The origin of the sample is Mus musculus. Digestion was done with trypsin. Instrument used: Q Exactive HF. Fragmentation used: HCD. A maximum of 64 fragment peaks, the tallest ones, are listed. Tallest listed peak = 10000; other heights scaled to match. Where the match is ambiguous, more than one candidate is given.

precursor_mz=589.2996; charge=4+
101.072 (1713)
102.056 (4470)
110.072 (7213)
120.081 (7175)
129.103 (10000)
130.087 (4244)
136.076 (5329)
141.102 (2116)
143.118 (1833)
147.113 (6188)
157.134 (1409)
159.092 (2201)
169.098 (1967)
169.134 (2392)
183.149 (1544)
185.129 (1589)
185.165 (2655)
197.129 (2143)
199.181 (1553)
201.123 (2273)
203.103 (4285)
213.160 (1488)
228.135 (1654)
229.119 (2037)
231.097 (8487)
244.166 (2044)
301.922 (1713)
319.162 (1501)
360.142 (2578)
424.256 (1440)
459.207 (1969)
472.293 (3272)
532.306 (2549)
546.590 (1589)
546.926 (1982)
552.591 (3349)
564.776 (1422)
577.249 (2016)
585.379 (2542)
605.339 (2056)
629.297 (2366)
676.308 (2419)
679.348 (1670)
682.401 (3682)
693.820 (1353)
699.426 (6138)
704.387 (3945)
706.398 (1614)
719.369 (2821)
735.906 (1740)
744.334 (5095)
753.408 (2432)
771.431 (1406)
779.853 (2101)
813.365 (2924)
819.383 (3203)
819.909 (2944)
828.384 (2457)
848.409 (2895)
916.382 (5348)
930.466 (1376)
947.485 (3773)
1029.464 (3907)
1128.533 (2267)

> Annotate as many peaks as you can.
[(147.11, "y1 +K"), (319.16, "y3 +GD"), (577.25, "y5 +EE"), (676.31, "y6 +V"), (813.37, "y7 +H"), (916.38, "y8 +C"), (1029.46, "y9 +I"), (1128.53, "y10 +V"), (564.78, "y10^2+"), (629.30, "y11^2+ +E"), (693.82, "y12^2+ +E"), (744.33, "y13^2+ +T"), (779.85, "y14^2+ +A"), (828.38, "y15^2+ +P"), (552.59, "y15^3+"), (472.29, "b4"), (585.38, "b5 +L"), (699.43, "b6 +N"), (679.35, "b18^3+"), (129.10, "y1-18"), (130.09, "y1-17"), (819.38, "y15-18^2+"), (228.14, "b4-17^2+"), (682.40, "b6-17"), (141.10, "int PA-28"), (169.10, "int PA"), (169.13, "int PV-28"), (185.17, "int VL-28"), (197.13, "int PV"), (201.12, "int EV-28"), (203.10, "int TE-28"), (213.16, "int VL"), (229.12, "int EV"), (231.10, "int TE"), (360.14, "int TEE"), (424.26, "int PVLN"), (459.21, "int TEEV"), (102.06, "immonium E"), (110.07, "immonium H"), (120.08, "immonium F")]

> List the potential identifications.
KFPVLNPATEEVICHVEEGDK
Confidence: high, 99%

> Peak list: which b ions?
b4, b5, b6 and b18.

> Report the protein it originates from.
Aldehyde dehydrogenase 1A1 (Aldh1a1, P24549), residues 37 to 57; number of other genes with the same peptide: 1.

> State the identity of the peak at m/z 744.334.
mz=744.334; ion=y13^2+; description=the last 13 residues (TEEVICHVEEGDK), charge 2+

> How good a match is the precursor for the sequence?
The m/z calculates to 589.2979, so the error is +2.9 ppm.